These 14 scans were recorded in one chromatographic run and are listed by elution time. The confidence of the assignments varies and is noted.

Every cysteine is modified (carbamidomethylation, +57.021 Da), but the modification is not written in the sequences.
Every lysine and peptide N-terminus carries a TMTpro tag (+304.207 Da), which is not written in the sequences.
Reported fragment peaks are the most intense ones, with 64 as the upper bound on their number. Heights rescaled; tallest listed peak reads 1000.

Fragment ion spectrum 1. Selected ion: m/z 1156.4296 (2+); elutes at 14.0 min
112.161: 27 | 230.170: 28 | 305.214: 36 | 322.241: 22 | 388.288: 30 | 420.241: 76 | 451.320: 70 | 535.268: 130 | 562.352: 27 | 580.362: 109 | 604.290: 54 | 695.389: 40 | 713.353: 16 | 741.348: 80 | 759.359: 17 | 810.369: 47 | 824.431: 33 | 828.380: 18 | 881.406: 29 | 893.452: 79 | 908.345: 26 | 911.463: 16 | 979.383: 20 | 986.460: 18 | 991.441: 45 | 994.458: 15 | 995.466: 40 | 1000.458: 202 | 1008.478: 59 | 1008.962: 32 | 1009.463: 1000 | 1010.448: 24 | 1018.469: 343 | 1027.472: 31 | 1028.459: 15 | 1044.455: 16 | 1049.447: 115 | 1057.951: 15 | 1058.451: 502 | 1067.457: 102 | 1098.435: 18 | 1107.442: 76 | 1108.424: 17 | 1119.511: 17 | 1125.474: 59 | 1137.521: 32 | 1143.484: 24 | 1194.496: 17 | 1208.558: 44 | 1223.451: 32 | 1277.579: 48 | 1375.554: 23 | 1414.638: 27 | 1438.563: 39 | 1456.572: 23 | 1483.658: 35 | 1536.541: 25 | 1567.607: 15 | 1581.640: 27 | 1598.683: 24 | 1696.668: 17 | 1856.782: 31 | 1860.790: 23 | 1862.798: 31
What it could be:
1. DDS(ph)HS(ph)AEDS(ph)EDEK (0.98)
Modifications: phosphorylation on S3, phosphorylation on S5 and phosphorylation on S9
Taxon: Homo sapiens
Explained peaks: 305.214: cleaved tag | 420.241: b1 | 451.320: y1 | 535.268: b2 | 562.352: y2-18 | 580.362: y2 | 604.290: b3-98 | 695.389: y3 | 741.348: b4-98 | 824.431: y4 | 893.452: y5-98 | 908.345: b5-98 | 979.383: b6-98 | 1008.478: y6-98 | 1107.442: p-98^2 | 1108.424: b7-98 | 1137.521: y7-98 | 1208.558: y8-98 | 1223.451: b8-98 | 1375.554: y9-98

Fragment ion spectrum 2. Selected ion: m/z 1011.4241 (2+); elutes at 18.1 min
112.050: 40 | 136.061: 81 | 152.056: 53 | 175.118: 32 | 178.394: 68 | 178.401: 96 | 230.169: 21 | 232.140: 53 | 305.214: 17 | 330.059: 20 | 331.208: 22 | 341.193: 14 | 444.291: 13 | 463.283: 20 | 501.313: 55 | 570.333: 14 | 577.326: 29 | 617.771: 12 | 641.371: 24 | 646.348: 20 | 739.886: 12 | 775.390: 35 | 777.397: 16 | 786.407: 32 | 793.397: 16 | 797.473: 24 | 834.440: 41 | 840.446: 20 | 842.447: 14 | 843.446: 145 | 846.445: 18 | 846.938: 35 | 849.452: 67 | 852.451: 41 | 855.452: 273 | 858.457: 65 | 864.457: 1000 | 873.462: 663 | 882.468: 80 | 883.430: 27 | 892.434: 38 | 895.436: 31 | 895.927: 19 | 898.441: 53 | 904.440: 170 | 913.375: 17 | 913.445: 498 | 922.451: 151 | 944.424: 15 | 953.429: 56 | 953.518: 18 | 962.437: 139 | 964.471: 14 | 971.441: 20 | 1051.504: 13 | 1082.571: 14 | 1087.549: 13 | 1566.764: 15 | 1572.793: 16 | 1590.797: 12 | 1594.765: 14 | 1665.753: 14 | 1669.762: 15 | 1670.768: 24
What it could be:
1. GTGGSES(ph)S(ph)RAS(ph)GLVGR (0.45)
2. GTGGS(ph)ESS(ph)RAS(ph)GLVGR (0.35)
3. GTGGS(ph)ES(ph)SRAS(ph)GLVGR (0.05)
Taxon: Homo sapiens
Explained peaks (best match): 175.118: y1 | 232.140: y2 | 305.214: cleaved tag | 331.208: y3 | 444.291: y4 | 463.283: b2 | 501.313: y5 | 570.333: y6-98 | 577.326: b4 | 641.371: y7-98 | 646.348: b5-18 | 775.390: b6-18 | 793.397: b6 | 797.473: y8-98 | 962.437: p-98^2 | 964.471: y9-98

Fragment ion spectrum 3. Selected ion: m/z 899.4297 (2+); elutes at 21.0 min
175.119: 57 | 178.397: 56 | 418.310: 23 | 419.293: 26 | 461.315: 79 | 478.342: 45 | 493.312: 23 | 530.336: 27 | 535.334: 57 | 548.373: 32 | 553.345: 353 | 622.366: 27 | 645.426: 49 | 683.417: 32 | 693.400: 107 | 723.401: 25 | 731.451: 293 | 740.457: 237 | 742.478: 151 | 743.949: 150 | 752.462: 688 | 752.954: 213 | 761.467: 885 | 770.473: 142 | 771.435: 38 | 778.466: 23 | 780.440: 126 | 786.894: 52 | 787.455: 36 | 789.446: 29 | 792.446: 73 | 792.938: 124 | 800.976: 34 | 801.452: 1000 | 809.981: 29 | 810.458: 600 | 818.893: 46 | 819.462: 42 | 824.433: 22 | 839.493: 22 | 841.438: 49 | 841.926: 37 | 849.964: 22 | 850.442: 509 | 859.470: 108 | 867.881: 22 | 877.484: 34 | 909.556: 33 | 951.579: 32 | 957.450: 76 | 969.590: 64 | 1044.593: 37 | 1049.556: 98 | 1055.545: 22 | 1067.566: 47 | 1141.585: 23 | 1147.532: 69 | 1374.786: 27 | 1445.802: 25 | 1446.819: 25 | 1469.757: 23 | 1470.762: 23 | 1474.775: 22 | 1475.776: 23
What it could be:
1. RS(ph)LT(ph)RS(ph)PPAIR (0.95)
Modifications: phosphorylation on S2, phosphorylation on T4 and phosphorylation on S6
Taxon: Homo sapiens
Explained peaks: 175.119: y1 | 461.315: b1 | 530.336: b2-98 | 553.345: y5 | 622.366: y6-98 | 723.401: b3-18 | 778.466: y7-98 | 824.433: b4-98 | 850.442: p-98^2 | 1147.532: b6-98

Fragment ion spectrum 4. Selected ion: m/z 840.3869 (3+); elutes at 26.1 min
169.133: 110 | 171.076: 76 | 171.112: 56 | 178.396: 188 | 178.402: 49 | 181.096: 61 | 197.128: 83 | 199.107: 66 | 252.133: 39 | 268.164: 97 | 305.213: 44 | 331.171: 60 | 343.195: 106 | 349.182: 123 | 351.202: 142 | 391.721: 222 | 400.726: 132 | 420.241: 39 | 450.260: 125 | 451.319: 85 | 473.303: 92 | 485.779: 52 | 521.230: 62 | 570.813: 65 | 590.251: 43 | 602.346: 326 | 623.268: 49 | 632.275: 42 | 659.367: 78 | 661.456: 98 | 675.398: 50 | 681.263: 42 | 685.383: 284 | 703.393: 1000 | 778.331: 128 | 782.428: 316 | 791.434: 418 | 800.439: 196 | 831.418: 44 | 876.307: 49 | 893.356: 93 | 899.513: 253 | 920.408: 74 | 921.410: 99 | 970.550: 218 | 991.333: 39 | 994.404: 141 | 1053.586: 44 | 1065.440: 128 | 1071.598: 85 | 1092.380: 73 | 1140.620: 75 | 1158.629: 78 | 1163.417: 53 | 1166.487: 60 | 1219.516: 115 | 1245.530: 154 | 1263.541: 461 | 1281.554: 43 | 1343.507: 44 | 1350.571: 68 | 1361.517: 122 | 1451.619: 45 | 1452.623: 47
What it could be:
1. PAETPVATSPTATDSTS(ph)GDSSR (0.85)
2. PAETPVATSPTATDS(ph)TSGDSSR (0.05)
Modifications: phosphorylation on S17
Taxon: Homo sapiens
Explained peaks (best match): 169.133: internal-PV-28 | 171.112: internal-VA | 181.096: internal-TP-18 | 197.128: internal-PV | 199.107: internal-TP | 268.164: internal-PVA | 305.213: cleaved tag | 331.171: y3-18 | 349.182: y3 | 473.303: b2 | 521.230: y5 | 590.251: y6-98 | 602.346: b3 | 632.275: y13-98^2 | 675.398: a4 | 681.263: y13^2 | 685.383: b4-18 | 703.393: b4 | 778.331: y8-98 | 782.428: b5-18 | 800.439: b5 | 876.307: y8 | 893.356: y9-98 | 899.513: b6 | 970.550: b7 | 991.333: y9 | 994.404: y10-98 | 1053.586: b8-18 | 1065.440: y11-98 | 1071.598: b8 | 1092.380: y10 | 1140.620: b9-18 | 1158.629: b9 | 1163.417: y11 | 1166.487: y12-98 | 1263.541: y13-98 | 1343.507: y13-18 | 1350.571: y14-98 | 1361.517: y13 | 1451.619: y15-98 | 1452.623: y15-98 13C

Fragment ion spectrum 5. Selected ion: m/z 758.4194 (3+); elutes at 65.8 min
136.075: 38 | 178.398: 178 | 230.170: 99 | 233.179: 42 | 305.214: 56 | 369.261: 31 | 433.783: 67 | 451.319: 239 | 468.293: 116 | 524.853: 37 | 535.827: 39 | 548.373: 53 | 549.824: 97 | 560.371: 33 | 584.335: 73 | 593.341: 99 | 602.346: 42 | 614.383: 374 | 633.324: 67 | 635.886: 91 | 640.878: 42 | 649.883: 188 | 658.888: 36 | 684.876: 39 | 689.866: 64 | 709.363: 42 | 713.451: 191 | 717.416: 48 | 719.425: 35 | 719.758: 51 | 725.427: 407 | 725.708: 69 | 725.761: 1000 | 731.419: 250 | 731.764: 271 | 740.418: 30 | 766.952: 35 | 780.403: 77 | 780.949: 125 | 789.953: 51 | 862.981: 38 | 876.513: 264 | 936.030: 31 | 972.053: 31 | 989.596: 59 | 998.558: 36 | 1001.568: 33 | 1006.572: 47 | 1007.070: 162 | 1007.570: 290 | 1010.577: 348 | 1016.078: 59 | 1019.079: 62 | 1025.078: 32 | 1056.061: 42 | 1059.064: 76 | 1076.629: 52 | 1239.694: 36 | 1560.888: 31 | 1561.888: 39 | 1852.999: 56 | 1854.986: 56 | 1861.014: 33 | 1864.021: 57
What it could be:
1. KES(ph)YSIYVYK isolated at M+1 (0.98)
Modifications: phosphorylation on S3
Explained peaks: 136.075: imm Y | 305.214: cleaved tag | 369.261: b1^2 | 433.783: b2^2 | 451.319: y1 | 468.293: b3-98^2 | 549.824: b4-98^2 | 593.341: b5-98^2 | 614.383: y2 | 633.324: b5-18^2 | 649.883: b6-98^2 | 689.866: b6-18^2 | 713.451: y3 | 725.427: p-98^3 | 725.761: p-98^3 13C | 731.419: b7-98^2 | 780.403: b7^2 | 780.949: b8-98^2 | 876.513: y4 | 989.596: y5 | 1076.629: y6 | 1239.694: y7 | 1560.888: b8-98 | 1561.888: b8-98 13C

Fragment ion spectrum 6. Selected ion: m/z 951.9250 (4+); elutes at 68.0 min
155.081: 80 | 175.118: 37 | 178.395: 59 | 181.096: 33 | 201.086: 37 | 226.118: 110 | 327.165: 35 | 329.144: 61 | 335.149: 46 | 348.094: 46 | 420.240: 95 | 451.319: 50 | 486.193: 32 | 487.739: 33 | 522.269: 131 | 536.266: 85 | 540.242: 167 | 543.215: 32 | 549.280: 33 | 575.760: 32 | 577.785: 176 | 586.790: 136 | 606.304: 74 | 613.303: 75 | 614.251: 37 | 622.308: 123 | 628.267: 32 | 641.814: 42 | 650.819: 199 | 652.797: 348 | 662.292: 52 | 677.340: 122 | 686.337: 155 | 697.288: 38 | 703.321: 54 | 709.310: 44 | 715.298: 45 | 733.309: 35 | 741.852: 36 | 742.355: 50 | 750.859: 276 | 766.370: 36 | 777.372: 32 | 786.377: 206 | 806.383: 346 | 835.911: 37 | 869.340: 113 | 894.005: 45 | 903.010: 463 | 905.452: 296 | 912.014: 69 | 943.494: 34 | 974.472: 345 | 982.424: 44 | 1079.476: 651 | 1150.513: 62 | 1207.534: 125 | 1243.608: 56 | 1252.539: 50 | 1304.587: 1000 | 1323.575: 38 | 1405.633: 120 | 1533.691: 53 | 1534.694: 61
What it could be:
1. N(deam)GEAEVS(ph)PTAGAEAVSGGGSGTGATPGAPLCCTLCR (0.90)
Modifications: deamidation on N1 and phosphorylation on S7
Taxon: Homo sapiens
Explained peaks: 155.081: internal-PG | 175.118: y1 | 201.086: internal-EA | 226.118: internal-PGA | 327.165: internal-PTAG | 329.144: internal-AGAE | 335.149: y2 | 420.240: b1 | 540.242: y8^2 | 549.280: y4 | 575.760: y9^2 | 606.304: b3 | 652.797: y11^2 | 677.340: b4 | 703.321: y12^2 | 709.310: y5 | 806.383: b5 | 869.340: y6 | 905.452: b6 | 974.472: b7-98 | 982.424: y7 | 1079.476: y8 | 1150.513: y9 | 1207.534: y10 | 1243.608: b10-98 | 1252.539: b9-18 | 1304.587: y11 | 1323.575: b10-18 | 1405.633: y12 | 1533.691: y14 | 1534.694: y14 13C

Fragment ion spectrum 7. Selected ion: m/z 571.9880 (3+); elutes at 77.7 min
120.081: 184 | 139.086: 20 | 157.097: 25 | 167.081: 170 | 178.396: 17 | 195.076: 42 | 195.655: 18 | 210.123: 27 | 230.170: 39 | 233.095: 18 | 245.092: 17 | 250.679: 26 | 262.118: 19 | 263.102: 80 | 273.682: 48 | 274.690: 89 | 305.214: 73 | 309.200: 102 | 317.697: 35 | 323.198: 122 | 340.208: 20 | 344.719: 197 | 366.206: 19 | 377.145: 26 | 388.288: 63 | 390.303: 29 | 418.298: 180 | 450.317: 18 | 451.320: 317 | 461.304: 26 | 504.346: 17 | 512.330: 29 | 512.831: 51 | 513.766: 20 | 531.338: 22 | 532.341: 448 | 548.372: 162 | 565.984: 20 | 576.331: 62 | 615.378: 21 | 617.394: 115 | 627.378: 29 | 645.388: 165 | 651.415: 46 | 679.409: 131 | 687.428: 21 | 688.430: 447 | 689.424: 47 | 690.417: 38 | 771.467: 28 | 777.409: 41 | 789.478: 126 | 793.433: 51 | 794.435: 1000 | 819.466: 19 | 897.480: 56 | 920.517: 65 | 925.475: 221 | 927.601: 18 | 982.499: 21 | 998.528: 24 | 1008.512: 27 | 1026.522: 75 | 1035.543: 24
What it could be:
1. LNFDMTAS(-h2o)PK (0.90)
Modifications: dehydration on S8
Taxon: Homo sapiens
Explained peaks: 120.081: imm F | 139.086: internal-S(-h2o)P-28 | 167.081: internal-S(-h2o)P | 233.095: internal-MT | 262.118: internal-NF | 263.102: internal-FD | 274.690: y2^2 | 305.214: cleaved tag | 309.200: y3^2 | 344.719: y4^2 | 377.145: internal-NFD | 390.303: a1 | 418.298: b1 | 451.320: y1 | 504.346: a2 | 532.341: b2 | 548.372: y2 | 565.984: p-18^3 | 617.394: y3 | 651.415: a3 | 679.409: b3 | 688.430: y4 | 771.467: y5-18 | 777.409: b4-17 | 789.478: y5 | 794.435: b4 | 897.480: a5 | 920.517: y6 | 925.475: b5 | 998.528: a6 | 1008.512: b6-18 | 1026.522: b6 | 1035.543: y7

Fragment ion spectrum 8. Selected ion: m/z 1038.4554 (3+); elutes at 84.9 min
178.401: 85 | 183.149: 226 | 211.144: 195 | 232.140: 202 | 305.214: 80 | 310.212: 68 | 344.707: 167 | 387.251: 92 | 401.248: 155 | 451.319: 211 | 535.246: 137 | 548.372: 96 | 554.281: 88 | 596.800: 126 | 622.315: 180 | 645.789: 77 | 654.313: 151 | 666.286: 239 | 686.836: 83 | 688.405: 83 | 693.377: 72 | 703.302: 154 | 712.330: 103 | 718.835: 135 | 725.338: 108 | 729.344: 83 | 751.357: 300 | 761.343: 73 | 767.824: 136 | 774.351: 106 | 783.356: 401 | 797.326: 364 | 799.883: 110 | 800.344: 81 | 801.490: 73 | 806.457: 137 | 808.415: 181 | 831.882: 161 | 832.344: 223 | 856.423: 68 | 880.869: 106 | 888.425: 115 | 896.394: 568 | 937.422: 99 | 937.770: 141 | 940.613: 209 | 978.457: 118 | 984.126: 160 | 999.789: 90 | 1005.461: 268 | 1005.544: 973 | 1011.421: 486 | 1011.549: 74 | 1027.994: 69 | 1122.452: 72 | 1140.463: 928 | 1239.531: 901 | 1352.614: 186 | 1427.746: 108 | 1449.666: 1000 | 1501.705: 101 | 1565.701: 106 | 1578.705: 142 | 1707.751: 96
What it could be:
1. RGTS(ph)LM(ox)EDDEEPIVEDVMMSSEGR isolated at M+1 (0.85)
2. RGT(ph)SLM(ox)EDDEEPIVEDVMMSSEGR isolated at M+1 (0.15)
Modifications: phosphorylation on S4 and oxidation on M6
Taxon: Homo sapiens
Explained peaks (best match): 183.149: internal-PI-28 | 211.144: internal-PI | 232.140: y2 | 305.214: cleaved tag | 310.212: internal-PIV | 344.707: b4-98^2 | 401.248: b5-98^2 | 535.246: y5 | 554.281: internal-PIVED | 596.800: b8-98^2 | 645.789: b8^2 | 654.313: b9-98^2 | 666.286: y6 | 688.405: b4-98 | 703.302: b9^2 | 718.835: b10-98^2 | 725.338: y13^2 | 767.824: b10^2 | 783.356: b11-98^2 | 797.326: y7 | 801.490: b5-98 | 831.882: b12-98^2 | 832.344: b11^2 | 880.869: b12^2 | 888.425: b13-98^2 | 896.394: y8 | 1005.461: p-98^3 | 1011.421: y9 | 1122.452: y10-18 | 1140.463: y10 | 1239.531: y11 | 1352.614: y12 | 1449.666: y13 | 1565.701: b11-98 | 1578.705: y14 | 1707.751: y15

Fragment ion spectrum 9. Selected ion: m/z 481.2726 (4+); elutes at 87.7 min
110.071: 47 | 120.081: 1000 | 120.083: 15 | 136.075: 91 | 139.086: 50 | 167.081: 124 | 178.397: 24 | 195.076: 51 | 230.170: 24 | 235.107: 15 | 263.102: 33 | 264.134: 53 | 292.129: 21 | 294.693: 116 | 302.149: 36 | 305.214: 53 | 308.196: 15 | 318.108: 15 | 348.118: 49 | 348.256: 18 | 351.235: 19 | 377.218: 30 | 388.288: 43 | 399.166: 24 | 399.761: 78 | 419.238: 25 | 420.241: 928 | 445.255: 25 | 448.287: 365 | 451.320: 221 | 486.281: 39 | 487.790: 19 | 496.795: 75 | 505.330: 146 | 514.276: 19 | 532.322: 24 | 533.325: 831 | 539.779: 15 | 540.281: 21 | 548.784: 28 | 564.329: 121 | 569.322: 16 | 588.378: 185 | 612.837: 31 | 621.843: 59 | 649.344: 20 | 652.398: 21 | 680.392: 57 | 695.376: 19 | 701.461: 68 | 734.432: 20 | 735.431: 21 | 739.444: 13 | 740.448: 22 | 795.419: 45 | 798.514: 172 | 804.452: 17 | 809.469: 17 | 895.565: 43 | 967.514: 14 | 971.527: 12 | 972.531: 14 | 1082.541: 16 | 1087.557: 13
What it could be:
1. DLFDYS(-h2o)PPLHK (0.90)
Modifications: dehydration on S6
Taxon: Homo sapiens
Explained peaks: 110.071: imm H | 120.081: imm F | 136.075: imm Y | 139.086: internal-S(-h2o)P-28 | 167.081: internal-S(-h2o)P | 235.107: internal-FD-28 | 263.102: internal-FD | 264.134: internal-S(-h2o)PP | 294.693: y2^2 | 305.214: cleaved tag | 308.196: internal-PPL | 348.118: internal-DYS(-h2o) | 351.235: y3^2 | 377.218: internal-S(-h2o)PPL | 399.761: y4^2 | 420.241: b1 | 445.255: internal-PPLH | 448.287: y5^2 | 451.320: y1 | 505.330: a2 | 533.325: b2 | 564.329: y7^2 | 588.378: y2 | 612.837: y8-18^2 | 621.843: y8^2 | 652.398: a3 | 680.392: b3 | 695.376: y9^2 | 701.461: y3 | 795.419: b4 | 798.514: y4 | 895.565: y5

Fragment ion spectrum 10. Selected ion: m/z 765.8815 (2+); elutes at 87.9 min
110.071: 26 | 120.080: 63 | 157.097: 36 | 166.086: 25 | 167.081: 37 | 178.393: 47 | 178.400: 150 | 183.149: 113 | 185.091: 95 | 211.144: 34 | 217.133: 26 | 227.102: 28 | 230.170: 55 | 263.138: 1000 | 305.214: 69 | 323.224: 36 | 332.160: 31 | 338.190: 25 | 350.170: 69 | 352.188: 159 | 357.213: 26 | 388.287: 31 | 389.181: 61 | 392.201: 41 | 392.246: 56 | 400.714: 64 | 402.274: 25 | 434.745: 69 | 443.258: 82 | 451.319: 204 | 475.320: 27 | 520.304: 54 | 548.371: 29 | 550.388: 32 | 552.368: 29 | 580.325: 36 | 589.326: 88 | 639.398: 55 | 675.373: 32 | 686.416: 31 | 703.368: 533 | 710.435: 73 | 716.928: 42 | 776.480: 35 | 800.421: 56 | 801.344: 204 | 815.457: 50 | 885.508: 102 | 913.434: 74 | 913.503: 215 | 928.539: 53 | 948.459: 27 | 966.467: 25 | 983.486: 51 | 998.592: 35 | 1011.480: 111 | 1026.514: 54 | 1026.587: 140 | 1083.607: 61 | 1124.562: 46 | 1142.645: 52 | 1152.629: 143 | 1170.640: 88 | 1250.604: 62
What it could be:
1. SQS(ph)NPILGSPF (0.99)
Modifications: phosphorylation on S3
Taxon: Homo sapiens
Explained peaks: 120.080: imm F | 157.097: internal-SP-28 | 166.086: y1 | 167.081: internal-SP-18 | 183.149: internal-PI-28 | 185.091: internal-SP | 211.144: internal-PI | 263.138: y2 | 305.214: cleaved tag | 332.160: y3-18 | 350.170: y3 | 389.181: y4-18 | 392.246: b1 | 520.304: b2 | 589.326: b3-98 | 703.368: b4-98 | 800.421: b5-98 | 801.344: b4 | 913.503: b6-98 | 983.486: a6 | 1011.480: b6 | 1026.587: b7-98 | 1083.607: b8-98 | 1124.562: b7 | 1170.640: b9-98 | 1250.604: b9-18

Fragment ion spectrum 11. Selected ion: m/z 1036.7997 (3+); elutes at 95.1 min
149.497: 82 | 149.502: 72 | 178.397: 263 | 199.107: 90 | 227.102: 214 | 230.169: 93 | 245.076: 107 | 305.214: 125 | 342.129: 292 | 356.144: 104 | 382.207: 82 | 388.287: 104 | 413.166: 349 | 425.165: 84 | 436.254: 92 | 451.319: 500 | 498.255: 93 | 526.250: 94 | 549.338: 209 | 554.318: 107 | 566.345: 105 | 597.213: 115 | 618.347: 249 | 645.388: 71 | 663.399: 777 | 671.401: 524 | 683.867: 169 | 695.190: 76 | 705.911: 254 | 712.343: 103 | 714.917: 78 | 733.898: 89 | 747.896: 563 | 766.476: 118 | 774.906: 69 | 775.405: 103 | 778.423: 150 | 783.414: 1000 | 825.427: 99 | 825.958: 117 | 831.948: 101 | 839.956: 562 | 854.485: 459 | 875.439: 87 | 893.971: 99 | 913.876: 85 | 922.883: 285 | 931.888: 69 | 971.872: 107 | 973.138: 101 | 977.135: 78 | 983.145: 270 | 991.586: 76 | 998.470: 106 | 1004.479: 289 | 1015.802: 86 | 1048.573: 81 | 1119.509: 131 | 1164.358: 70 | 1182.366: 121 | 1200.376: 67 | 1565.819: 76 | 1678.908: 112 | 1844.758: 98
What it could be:
1. MLPHAPGVQMQAIPEDAVH(ox)EDSGDED (0.40)
2. something unlisted (0.60)
Explained peaks: 245.076: y2-18 | 305.214: cleaved tag | 342.129: internal-PED | 382.207: internal-PGVQ | 413.166: internal-PEDA | 436.254: b1 | 549.338: b2 | 554.318: b8^2 | 618.347: b9^2 | 683.867: b10^2 | 747.896: b11^2 | 774.906: b12-17^2 | 775.405: b12-17^2 13C | 783.414: b12^2 | 839.956: b13^2 | 854.485: b5 | 1565.819: b12 | 1678.908: b13

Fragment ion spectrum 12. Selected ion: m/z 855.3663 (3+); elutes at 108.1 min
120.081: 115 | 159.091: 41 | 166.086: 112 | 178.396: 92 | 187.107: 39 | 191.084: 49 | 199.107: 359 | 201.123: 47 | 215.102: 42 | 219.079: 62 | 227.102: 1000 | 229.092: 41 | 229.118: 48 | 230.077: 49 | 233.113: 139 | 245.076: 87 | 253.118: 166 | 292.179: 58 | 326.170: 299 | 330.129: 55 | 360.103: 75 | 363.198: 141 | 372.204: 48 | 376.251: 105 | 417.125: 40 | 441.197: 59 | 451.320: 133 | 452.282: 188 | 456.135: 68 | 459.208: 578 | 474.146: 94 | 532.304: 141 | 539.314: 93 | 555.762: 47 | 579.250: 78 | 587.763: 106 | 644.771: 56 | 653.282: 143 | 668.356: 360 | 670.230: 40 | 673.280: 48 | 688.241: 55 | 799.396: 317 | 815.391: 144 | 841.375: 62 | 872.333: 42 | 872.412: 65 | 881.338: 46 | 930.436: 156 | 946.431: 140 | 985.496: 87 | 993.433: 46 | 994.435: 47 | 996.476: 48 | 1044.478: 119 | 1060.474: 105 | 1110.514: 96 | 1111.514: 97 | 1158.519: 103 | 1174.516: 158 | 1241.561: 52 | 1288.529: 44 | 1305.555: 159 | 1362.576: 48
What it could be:
1. FSEMM(ox)NNMGGDEDVDLPEVD (0.60)
2. FSEM(ox)MNNMGGDEDVDLPEVD (0.40)
Taxon: Homo sapiens
Explained peaks (best match): 120.081: imm F | 215.102: y2-18 | 230.077: internal-GGD | 233.113: y2 | 326.170: internal-DLP | 330.129: internal-DVD | 360.103: internal-DED | 417.125: internal-GDED | 441.197: y4-18 | 452.282: b1 | 459.208: y4 | 539.314: b2 | 668.356: b3 | 799.396: b4 | 946.431: b5 | 996.476: b6-64 | 1060.474: b6 | 1110.514: b7-64 | 1111.514: b7-64 13C | 1174.516: b7 | 1241.561: b8-64 | 1288.529: b8-17 | 1305.555: b8 | 1362.576: b9

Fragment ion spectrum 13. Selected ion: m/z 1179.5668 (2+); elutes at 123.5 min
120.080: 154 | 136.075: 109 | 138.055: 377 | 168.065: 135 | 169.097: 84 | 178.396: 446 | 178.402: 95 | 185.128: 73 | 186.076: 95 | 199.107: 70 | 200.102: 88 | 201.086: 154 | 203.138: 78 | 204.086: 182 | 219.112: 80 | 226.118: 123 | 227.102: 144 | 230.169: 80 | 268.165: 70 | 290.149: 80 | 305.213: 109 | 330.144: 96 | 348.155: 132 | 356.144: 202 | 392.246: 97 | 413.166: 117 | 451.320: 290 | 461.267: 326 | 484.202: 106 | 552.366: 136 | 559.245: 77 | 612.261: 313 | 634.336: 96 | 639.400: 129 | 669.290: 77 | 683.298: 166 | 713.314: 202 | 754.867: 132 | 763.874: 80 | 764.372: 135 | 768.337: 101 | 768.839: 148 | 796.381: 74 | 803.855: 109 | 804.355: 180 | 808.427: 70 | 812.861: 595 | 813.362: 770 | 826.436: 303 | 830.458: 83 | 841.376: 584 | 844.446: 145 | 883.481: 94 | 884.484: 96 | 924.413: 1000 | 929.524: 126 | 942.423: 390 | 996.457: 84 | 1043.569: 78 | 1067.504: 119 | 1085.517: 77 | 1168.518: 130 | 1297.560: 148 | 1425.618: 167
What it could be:
1. SS(ph)PGQTPEEGAQALAEFAAL (0.90)
Modifications: phosphorylation on S2
Taxon: Homo sapiens
Explained peaks: 120.080: imm F | 185.128: y2-18 | 203.138: y2 | 290.149: internal-FAA | 305.213: cleaved tag | 330.144: internal-AEF-18 | 348.155: internal-AEF | 356.144: internal-PEE | 392.246: b1 | 413.166: internal-PEEG | 461.267: b2-98 | 484.202: internal-PEEGA | 559.245: b2 | 612.261: internal-PEEGAQ | 713.314: b4 | 841.376: b5 | 844.446: b6-98 | 924.413: b6-18 | 942.423: b6 | 1168.518: b8 | 1297.560: b9 | 1425.618: b11

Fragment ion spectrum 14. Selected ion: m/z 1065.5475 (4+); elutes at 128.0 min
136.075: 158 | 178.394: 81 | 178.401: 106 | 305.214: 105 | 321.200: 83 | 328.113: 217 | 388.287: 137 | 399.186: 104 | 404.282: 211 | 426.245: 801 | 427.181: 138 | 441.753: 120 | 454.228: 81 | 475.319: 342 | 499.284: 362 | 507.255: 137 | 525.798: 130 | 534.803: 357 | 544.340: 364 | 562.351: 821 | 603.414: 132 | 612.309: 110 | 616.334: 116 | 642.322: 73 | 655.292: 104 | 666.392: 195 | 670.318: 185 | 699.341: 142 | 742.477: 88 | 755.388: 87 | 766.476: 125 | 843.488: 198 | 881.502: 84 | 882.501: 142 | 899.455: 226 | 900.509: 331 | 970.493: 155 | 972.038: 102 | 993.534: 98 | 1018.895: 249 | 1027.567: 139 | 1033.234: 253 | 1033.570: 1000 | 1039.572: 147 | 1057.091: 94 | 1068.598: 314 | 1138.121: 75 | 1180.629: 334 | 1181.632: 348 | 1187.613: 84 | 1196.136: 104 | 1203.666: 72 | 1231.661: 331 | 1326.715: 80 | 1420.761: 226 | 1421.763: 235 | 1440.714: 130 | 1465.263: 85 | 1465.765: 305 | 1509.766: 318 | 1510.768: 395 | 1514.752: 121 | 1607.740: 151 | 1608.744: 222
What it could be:
1. VASPPSGPAYPDDVLDYGLKPYS(ph)PLASLSGEPPGR isolated at M+1 (0.90)
Modifications: phosphorylation on S23
Taxon: Homo sapiens
Explained peaks: 136.075: imm Y | 305.214: cleaved tag | 328.113: internal-PDD | 404.282: b1 | 426.245: y4 | 427.181: internal-PDDV | 475.319: b2 | 507.255: internal-PPSGPA | 544.340: b3-18 | 562.351: b3 | 603.414: internal-GLK | 612.309: y6 | 655.292: internal-PDDVLD | 699.341: y7 | 755.388: y15-98^2 | 766.476: internal-YGLK | 843.488: b6 | 882.501: b7-18 | 899.455: y9 | 900.509: b7 | 970.493: y10 | 1068.598: b9 | 1138.121: y19-98^2 | 1180.629: y12 | 1181.632: y12 13C | 1203.666: a10 | 1231.661: b10 | 1465.263: y25-98^2 | 1465.765: y25-98^2 13C | 1509.766: y15-98 | 1510.768: y15-98 13C | 1607.740: y15 | 1608.744: y15 13C

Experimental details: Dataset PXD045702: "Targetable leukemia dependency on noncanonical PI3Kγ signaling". Organism: Homo sapiens. Experimental condition: extract: phosphopeptide enrichment (Fe-NTA). Protease: trypsin. Tandem mass spectra were obtained on Orbitrap Fusion Lumos by means of HCD fragmentation.